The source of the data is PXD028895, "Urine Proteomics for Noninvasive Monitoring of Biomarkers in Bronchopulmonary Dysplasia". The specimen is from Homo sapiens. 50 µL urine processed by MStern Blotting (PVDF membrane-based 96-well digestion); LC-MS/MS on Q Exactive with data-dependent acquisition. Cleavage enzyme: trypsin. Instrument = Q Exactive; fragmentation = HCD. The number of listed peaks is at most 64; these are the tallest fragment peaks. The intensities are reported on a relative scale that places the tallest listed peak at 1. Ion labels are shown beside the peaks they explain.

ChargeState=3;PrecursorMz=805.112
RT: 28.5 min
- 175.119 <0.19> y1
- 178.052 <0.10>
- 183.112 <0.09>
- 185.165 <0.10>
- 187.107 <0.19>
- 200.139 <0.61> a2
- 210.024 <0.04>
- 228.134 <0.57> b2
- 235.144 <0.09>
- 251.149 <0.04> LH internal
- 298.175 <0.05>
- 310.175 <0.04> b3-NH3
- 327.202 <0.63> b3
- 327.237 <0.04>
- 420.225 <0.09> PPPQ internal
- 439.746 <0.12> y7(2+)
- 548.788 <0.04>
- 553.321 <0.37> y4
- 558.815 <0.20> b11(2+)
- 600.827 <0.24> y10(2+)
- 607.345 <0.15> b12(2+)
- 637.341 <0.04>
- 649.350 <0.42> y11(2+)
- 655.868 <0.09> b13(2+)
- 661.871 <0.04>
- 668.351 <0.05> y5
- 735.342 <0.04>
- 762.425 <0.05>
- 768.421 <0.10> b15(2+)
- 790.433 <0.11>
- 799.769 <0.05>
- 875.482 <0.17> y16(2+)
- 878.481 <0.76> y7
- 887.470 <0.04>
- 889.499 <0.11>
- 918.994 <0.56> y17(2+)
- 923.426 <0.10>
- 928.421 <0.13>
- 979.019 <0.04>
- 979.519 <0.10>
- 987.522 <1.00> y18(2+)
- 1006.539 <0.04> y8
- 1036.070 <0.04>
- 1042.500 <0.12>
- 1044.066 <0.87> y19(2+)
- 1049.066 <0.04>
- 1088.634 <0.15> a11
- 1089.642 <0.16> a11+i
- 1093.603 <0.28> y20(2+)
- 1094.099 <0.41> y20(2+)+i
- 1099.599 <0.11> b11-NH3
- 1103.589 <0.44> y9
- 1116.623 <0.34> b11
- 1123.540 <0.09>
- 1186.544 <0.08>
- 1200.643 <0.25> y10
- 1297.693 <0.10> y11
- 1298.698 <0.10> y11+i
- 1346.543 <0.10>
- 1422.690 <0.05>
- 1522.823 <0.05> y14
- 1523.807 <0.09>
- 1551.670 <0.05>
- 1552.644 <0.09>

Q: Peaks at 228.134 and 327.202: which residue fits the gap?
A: It works out to 99.068, which fits valine (V) (residue mass 99.068).

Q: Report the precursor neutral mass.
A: 2412.314 Da, calculated as (m/z − 1.00728) × 3.

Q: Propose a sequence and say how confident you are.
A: NLVLHSARPGAPPPQPLDLQHR
Estimated probability: 99%